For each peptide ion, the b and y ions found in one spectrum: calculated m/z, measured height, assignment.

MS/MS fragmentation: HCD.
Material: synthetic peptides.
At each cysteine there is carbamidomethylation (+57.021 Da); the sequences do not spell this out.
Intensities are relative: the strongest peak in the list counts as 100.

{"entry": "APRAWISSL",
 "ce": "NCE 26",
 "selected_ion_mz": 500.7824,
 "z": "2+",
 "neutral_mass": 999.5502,
 "mzs": [132.102, 219.134, 291.661, 306.166, 325.198, 348.203, 391.719, 396.235, 419.250, 435.235, 465.264, 582.315, 695.399, 782.431, 832.468, 869.463, 929.520],
 "intensities": [30, 77, 3, 23, 3, 4, 8, 3, 3, 8, 2, 26, 100, 88, 2, 50, 2],
 "ion": ["y1", "y2", "b5++", "y3", "b3", "b6++", "b7++", "b4", "y4", "b8++", "y8++", "b5", "b6", "b7", "y7", "b8", "y8"]}

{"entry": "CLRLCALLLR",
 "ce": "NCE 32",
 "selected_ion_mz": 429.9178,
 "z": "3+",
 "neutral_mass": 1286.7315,
 "mzs": [175.119, 201.147, 215.615, 272.157, 274.122, 288.203, 352.173, 387.691, 401.287, 430.223, 507.816, 514.371, 543.307, 564.358, 585.408, 703.338, 745.439, 774.375, 858.523, 887.459],
 "intensities": [44, 2, 7, 3, 4, 41, 14, 4, 100, 28, 42, 61, 20, 42, 41, 19, 12, 30, 5, 8],
 "ion": ["y1", "y3++", "b3++", "b4++", "b2", "y2", "b5++", "b6++", "y3", "b3", "y8++", "y4", "b4", "y9++", "y5", "b5", "y6", "b6", "y7", "b7"]}

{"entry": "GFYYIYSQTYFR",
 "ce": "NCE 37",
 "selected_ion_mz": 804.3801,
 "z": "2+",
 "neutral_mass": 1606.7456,
 "mzs": [175.119, 205.097, 322.187, 368.160, 485.251, 531.224, 586.298, 714.357, 801.389, 964.452, 1077.536, 1240.600, 1403.663],
 "intensities": [23, 20, 9, 51, 9, 5, 13, 11, 45, 100, 51, 30, 5],
 "ion": ["y1", "b2", "y2", "b3", "y3", "b4", "y4", "y5", "y6", "y7", "y8", "y9", "y10"]}

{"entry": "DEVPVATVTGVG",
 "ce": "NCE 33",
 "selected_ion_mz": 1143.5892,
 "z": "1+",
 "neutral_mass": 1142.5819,
 "mzs": [175.108, 232.129, 245.077, 333.177, 344.145, 432.245, 441.198, 540.266, 604.330, 611.304, 712.351, 800.451, 811.420, 912.467, 969.489, 1068.557],
 "intensities": [7, 4, 100, 23, 99, 7, 53, 27, 2, 42, 60, 22, 17, 7, 13, 3],
 "ion": ["y2", "y3", "b2", "y4", "b3", "y5", "b4", "b5", "y7", "b6", "b7", "y9", "b8", "b9", "b10", "b11"]}

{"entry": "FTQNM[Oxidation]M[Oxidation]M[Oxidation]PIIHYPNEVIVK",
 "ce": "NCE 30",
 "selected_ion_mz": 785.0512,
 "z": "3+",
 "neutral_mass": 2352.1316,
 "mzs": [147.113, 246.181, 249.123, 359.265, 377.182, 458.334, 491.225, 549.801, 606.343, 711.411, 784.929, 798.472, 858.447, 931.964, 961.535, 988.986, 1098.594, 1211.678, 1421.815],
 "intensities": [57, 53, 26, 17, 6, 10, 7, 8, 9, 42, 23, 100, 27, 9, 40, 34, 41, 10, 7],
 "ion": ["y1", "y2", "b2", "y3", "b3", "y4", "b4", "y9++", "y10++", "y12++", "y13++", "y7", "y14++", "y15++", "y8", "y16++", "y9", "y10", "y12"]}

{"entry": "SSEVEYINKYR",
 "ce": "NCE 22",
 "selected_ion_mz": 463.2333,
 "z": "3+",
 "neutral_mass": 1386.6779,
 "mzs": [175.071, 175.119, 290.664, 304.114, 338.182, 347.206, 403.182, 428.737, 466.277, 493.259, 542.793, 580.320, 607.314, 650.830, 693.404, 856.468, 985.510],
 "intensities": [23, 1, 1, 4, 2, 2, 1, 9, 1, 21, 51, 5, 100, 32, 2, 2, 2],
 "ion": ["b2", "y1", "y4++", "b3", "y2", "y5++", "b4", "y6++", "y3", "y7++", "y8++", "y4", "y9++", "y10++", "y5", "y6", "y7"]}

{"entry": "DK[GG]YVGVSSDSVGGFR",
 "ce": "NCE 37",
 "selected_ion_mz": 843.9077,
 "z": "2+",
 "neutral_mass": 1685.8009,
 "mzs": [175.119, 322.187, 358.172, 379.209, 432.217, 436.230, 521.235, 535.299, 620.304, 622.331, 677.325, 737.358, 824.390, 911.422, 1010.490, 1067.512, 1166.580, 1329.643],
 "intensities": [16, 2, 16, 5, 1, 11, 24, 4, 6, 61, 3, 6, 12, 45, 14, 100, 47, 35],
 "ion": ["y1", "y2", "b2", "y3", "b7++", "y4", "b3", "y5", "b4", "y6", "b5", "y7", "y8", "y9", "y10", "y11", "y12", "y13"]}